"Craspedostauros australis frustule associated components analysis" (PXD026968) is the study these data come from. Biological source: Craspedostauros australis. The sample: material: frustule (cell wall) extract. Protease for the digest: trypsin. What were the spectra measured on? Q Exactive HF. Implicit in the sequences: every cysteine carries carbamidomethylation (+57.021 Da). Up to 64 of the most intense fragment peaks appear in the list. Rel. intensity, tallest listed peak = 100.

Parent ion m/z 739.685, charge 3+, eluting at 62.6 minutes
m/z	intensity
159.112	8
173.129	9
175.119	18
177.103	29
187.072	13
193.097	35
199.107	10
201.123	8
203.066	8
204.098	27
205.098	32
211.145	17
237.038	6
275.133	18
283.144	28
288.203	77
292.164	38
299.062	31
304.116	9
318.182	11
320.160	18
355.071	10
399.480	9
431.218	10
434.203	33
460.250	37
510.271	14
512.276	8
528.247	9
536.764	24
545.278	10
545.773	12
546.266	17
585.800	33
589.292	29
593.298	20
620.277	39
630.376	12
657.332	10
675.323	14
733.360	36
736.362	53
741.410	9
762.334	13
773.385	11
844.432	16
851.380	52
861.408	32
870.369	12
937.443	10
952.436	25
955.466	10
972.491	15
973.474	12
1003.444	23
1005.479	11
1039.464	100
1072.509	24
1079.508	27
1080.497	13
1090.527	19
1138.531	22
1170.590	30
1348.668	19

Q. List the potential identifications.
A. GFLGYSDEPLVSTDFEGDLR
Probability correct: 0.99

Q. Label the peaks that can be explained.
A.
* 175.12 = y1
* 288.20 = y2
* 460.25 = y4
* 589.29 = y5
* 736.36 = y6
* 851.38 = y7
* 952.44 = y8
* 1039.46 = y9
* 1138.53 = y10
* 1348.67 = y12
* 1080.50 = y19²⁺
* 205.10 = b2
* 318.18 = b3
* 1079.51 = b10
* 177.10 = a2
* 304.12 = STD internal

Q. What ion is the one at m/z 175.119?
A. The m/z 175.119 peak is y1, meaning the last residue (R), charge 1+.

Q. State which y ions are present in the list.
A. y1, y2, y4, y5, y6, y7, y8, y9, y10, y12 and y19.